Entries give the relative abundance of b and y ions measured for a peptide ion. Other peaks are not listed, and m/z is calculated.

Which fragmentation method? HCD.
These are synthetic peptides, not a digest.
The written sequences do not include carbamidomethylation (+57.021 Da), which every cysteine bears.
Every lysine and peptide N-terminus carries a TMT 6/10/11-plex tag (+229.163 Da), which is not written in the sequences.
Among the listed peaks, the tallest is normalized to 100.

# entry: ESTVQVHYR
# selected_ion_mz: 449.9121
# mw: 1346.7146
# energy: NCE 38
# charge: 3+
# MZ|RA|ion
175.119|29|y1
238.124|24|y3 2+
287.658|2|y4 2+
338.182|34|y2
359.213|22|b1
446.245|39|b2
475.241|50|y3
547.292|100|b3
574.310|36|y4
646.361|33|b4
702.368|28|y5
774.419|19|b5
801.437|3|y6
873.488|2|b6
989.516|2|y8

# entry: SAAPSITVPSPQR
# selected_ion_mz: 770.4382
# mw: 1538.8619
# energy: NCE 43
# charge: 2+
# MZ|RA|ion
175.119|41|y1
303.178|2|y2
317.202|68|b1
388.239|100|b2
400.230|18|y3
459.276|84|b3
487.262|5|y4
556.329|4|b4
584.315|40|y5
643.361|36|b5
683.383|9|y6
784.431|10|y7
857.493|19|b7
897.515|3|y8
956.561|4|b8
984.547|5|y9
1081.600|20|y10
1152.637|6|y11
1223.674|4|y12
1365.758|2|b12

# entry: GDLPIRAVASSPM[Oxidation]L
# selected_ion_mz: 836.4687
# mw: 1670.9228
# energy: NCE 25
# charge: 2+
# MZ|RA|ion
376.190|90|y3
402.219|100|b2
463.222|19|y4
515.303|31|b3
526.327|10|b8 2+
550.254|5|y5
561.845|8|b9 2+
605.361|14|b10 2+
621.291|8|y6
648.877|24|b11 2+
697.404|8|b12 2+
770.921|54|b13 2+
881.541|5|b6
1051.646|14|b8
1122.683|11|b9
1157.635|16|y11
1209.715|14|b10
1270.719|43|y12
1296.747|39|b11

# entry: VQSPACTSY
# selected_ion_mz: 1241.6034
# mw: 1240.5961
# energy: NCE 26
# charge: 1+
# MZ|RA|ion
329.239|18|b1
457.297|51|b2
530.192|4|y4
544.329|100|b3
641.382|3|b4
698.281|42|y6
712.419|29|b5
785.313|18|y7
872.450|44|b6
913.372|24|y8
973.497|50|b7
1060.529|46|b8

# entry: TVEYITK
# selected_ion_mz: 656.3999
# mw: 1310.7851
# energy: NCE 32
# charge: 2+
# MZ|RA|ion
331.218|89|b1
376.276|91|y1
430.286|56|b2
477.323|91|y2
559.329|100|b3
590.407|58|y3
722.392|84|b4
753.471|89|y4
835.476|73|b5
882.513|73|y5
936.524|35|b6
981.582|75|y6

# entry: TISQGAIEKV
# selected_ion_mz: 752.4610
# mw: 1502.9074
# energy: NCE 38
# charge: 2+
# MZ|RA|ion
331.218|100|b1
444.302|57|b2
475.344|52|y2
487.298|4|y7 2+
531.334|36|b3
604.387|43|y3
659.393|31|b4
693.922|41|b9 2+
716.414|25|b5
717.471|24|y4
787.451|48|b6
845.529|47|y6
900.535|27|b7
973.588|13|y7
1029.578|24|b8
1060.620|39|y8
1173.704|17|y9

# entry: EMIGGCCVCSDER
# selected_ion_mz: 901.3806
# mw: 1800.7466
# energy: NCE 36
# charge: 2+
# MZ|RA|ion
175.119|36|y1
304.162|100|y2
359.213|44|b1
419.188|3|y3
490.253|46|b2
506.221|4|y4
603.337|19|b3
660.359|9|b4
666.251|5|y5
717.380|9|b5
765.320|4|y6
877.411|12|b6
925.350|3|y7
1037.442|12|b7
1085.381|3|y8
1136.510|6|b8
1142.402|5|y9
1199.424|24|y10
1296.541|3|b9
1312.508|10|y11
1443.548|15|y12
1498.600|10|b11
1627.642|3|b12

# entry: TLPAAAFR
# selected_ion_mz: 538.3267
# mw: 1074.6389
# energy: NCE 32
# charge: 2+
# MZ|RA|ion
175.119|90|y1
316.679|3|y6 2+
322.187|5|y2
331.218|63|b1
393.224|5|y3
444.302|77|b2
464.262|4|y4
535.299|5|y5
541.355|2|b3
612.392|36|b4
632.352|96|y6
683.429|73|b5
745.436|44|y7
754.466|100|b6
901.534|36|b7

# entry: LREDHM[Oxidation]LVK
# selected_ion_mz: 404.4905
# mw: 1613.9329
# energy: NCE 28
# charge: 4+
# MZ|RA|ion
238.176|2|y2 2+
250.181|1|b2 2+
294.166|15|b5 3+
343.178|66|b6 3+
368.235|2|y4 2+
372.216|43|b4 2+
376.276|100|y1
380.873|14|b7 3+
413.895|1|b8 3+
436.765|1|y5 2+
440.746|86|b5 2+
475.344|58|y2
514.263|46|b6 2+
558.800|1|y7 2+
570.805|18|b7 2+
588.428|11|y3
743.425|2|b4

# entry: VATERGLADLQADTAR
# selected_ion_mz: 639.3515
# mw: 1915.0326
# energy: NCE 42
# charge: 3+
# MZ|RA|ion
175.119|77|y1
246.156|12|y2
329.239|24|b1
347.204|100|y3
393.737|12|b5 2+
400.276|18|b2
422.248|3|b6 2+
462.231|8|y4
478.790|4|b7 2+
501.323|16|b3
514.309|6|b8 2+
533.268|15|y5
571.822|92|b9 2+
628.364|14|b10 2+
630.366|13|b4
643.844|5|y12 2+
661.326|12|y6
692.393|18|b11 2+
727.912|4|b12 2+
774.410|36|y7
785.425|18|b13 2+
794.408|4|y15 2+
871.468|2|b15 2+
889.437|8|y8
960.474|10|y9
1073.559|3|y10
1130.580|8|y11
1142.637|2|b9
1415.724|3|y13